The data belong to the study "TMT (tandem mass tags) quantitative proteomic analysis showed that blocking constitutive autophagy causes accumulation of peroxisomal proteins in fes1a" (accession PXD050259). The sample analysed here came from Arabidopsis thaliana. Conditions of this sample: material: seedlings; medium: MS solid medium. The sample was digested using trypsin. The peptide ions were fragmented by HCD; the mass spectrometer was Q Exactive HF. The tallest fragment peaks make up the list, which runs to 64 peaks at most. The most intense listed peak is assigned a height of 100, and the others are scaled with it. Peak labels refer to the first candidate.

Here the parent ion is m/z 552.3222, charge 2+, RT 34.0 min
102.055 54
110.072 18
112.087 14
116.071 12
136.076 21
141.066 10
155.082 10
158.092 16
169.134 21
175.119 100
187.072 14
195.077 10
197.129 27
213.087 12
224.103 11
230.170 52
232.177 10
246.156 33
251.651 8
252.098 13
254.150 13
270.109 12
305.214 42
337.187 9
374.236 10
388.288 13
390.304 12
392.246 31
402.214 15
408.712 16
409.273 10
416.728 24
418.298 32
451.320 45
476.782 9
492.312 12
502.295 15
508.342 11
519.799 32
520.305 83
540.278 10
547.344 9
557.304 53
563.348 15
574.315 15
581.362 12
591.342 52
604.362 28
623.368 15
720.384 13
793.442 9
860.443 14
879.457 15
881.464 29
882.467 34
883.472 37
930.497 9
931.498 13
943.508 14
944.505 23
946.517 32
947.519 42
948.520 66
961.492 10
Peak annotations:
m/z 102.06: imm. E
m/z 112.09: imm. R-NH3
m/z 158.09: y1-NH3
m/z 175.12: y1
m/z 305.21: intact tag
m/z 390.30: a1
m/z 418.30: b1
m/z 540.28: y5-NH3
m/z 547.34: b2
m/z 557.30: y5
m/z 604.36: b3
Peptide: [+304.2071]-IEGPVER, moderate
Precursor neutral mass: 1102.630 Da